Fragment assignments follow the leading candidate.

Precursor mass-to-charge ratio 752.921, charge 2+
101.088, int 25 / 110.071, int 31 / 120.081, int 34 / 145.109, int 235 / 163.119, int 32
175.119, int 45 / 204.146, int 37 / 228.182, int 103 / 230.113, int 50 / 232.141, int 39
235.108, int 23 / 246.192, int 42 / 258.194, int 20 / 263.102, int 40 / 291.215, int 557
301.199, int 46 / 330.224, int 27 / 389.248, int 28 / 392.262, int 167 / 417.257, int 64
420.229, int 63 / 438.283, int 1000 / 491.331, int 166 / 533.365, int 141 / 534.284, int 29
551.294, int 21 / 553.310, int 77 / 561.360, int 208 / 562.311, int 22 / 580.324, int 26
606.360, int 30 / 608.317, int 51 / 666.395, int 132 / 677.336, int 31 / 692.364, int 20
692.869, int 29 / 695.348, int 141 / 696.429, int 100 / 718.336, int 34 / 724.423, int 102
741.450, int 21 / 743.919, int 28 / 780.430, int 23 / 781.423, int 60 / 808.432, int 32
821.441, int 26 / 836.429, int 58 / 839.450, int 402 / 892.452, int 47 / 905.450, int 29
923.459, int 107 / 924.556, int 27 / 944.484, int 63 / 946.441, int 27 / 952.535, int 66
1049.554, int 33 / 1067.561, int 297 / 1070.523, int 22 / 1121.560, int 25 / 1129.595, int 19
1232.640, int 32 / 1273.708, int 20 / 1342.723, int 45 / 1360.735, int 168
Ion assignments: y(1)+ at 291.215, y(2)+ at 438.283, y(3)+ at 553.310, y(4)+ at 666.395, y(5)+ at 781.423, y(6)+ at 944.484, y(8)+ at 1273.708, b(1)+ at 232.141, b(3)+ at 561.360, b(4)+ at 724.423, b(5)+ at 839.450, b(5)++ at 420.229, b(6)+ at 952.535, b(7)+ at 1067.561, b(7)++ at 534.284, b(5)-H2O+ at 821.441, b(7)-H2O+ at 1049.554, a(1)+ at 204.146, a(3)+ at 533.365, a(4)+ at 696.429, prec-H2O++ at 743.919, int(DF-CO) at 235.108, int(DF) at 263.102, int(GK(+144.10)) at 330.224, int(K(+144.10)YD) at 551.294, int(GK(+144.10)YD) at 608.317, F immonium at 120.081, intact tag at 145.109
Sequence: (+144.10)-SGK(+144.10)YDLDFK(+144.10)
Reliability: 99%
PTMs: an iTRAQ 4-plex tag on the N-terminus, an iTRAQ 4-plex tag on K3 and an iTRAQ 4-plex tag on K9
Explained intensity: 68%
Cleavages seen: 7 of 8
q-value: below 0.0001
Protein: Alpha-enolase (Eno1, P17182)
Residues: 254-262
Species: Mus musculus
Stretches of unproven order: G2-K3

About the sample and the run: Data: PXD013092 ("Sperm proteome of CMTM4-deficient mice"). The sample analysed here came from Mus musculus. Recorded for this sample: material: sperm; itraq mix: Cmtm4 knockout and wild type. Proteins were digested with trypsin. Instrument for these spectra: Q Exactive.